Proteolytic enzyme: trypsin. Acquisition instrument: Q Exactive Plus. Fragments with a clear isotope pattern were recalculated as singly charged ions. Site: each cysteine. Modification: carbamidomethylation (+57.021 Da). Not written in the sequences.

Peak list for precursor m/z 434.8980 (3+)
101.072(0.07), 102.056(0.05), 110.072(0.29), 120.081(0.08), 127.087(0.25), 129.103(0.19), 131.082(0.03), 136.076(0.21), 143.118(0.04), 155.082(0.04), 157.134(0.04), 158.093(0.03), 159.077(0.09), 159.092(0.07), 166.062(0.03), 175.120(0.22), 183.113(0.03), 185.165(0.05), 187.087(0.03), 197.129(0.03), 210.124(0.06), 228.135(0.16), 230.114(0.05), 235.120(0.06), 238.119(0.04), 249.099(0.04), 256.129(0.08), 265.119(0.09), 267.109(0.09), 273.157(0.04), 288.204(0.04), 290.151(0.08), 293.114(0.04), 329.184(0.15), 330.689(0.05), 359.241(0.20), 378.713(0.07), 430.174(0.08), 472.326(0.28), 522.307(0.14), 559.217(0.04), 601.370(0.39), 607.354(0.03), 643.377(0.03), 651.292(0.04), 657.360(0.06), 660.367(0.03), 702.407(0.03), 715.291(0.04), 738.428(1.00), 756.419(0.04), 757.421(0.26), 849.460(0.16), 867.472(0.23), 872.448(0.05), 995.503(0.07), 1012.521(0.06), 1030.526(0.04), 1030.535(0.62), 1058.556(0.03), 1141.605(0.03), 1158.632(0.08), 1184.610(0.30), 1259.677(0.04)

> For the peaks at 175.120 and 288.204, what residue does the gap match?
It works out to 113.084, which fits leucine or isoleucine (L/I) (residue mass 113.084).

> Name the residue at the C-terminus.
Residue: arginine (R).

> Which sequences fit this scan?
TK[+43.0058]YEHELALR, probability 90%

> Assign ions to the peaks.
y6 = 738.428; y8 = 1030.535; y5 = 601.370; y9-NH3 = 1184.610; imm. H = 110.072; y4 = 472.326; y7 = 867.472; y1 = 175.120; imm. Y = 136.076; y3 = 359.241; y7-H2O = 849.460; YE-CO internal = 265.119; EH internal = 267.109; b2-NH3 = 256.129; YEH internal = 430.174; y8-H2O = 1012.521; imm. E = 102.056; y2 = 288.204; YEHE internal = 559.217; EH-H2O internal = 249.099; YE internal = 293.114; b2 = 273.157; y1-NH3 = 158.093